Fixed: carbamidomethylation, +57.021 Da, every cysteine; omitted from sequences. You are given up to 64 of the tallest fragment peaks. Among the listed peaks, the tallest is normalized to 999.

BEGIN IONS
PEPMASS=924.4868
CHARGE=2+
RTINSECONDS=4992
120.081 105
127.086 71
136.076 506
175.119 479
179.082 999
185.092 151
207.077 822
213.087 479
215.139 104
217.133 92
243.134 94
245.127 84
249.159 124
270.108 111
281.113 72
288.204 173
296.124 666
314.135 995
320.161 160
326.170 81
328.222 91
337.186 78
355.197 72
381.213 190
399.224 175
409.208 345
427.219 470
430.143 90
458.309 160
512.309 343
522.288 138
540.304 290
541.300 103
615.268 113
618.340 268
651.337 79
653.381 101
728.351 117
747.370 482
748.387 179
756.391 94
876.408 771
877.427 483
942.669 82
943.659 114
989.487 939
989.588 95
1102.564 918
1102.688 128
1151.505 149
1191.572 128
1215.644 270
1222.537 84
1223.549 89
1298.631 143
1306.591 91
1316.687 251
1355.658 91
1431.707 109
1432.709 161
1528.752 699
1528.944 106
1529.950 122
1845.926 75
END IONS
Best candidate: [+43.0058]-YLPDTLLLEECGLLR
Assignment confidence: firm
Modified residues: carbamylation on the N-terminus
Theoretical neutral mass: 1846.9499 Da
Organism: Homo sapiens
Measured neutral mass: 1846.959 Da
Order taken from the database: P3-E10, G12-L13
Fragment ions:
- y(1), 175.119
- y(2), 288.204
- y(4), 458.309
- y(5), 618.340
- b(1), 207.077
- b(2), 320.161
- y(13)-NH3²⁺, 756.391
- a(1), 179.082
- internal PDT-H2O, 296.124
- internal PDT, 314.135
- internal LPD, 326.170
- internal TLL, 328.222
- internal LPDT, 427.219
- internal PDTLL, 540.304
- imm(Y), 136.076

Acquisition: In terms of species, the sample is from Homo sapiens. Sample details: clinical group: histologically normal; time: fetal; material: placenta; extract: basic reversed-phase peptide fractionation; method: basic reversed-phase fractionation, LTQ Orbitrap Elite; fraction: 15. The digest was prepared with trypsin. The fragmentation method was HCD.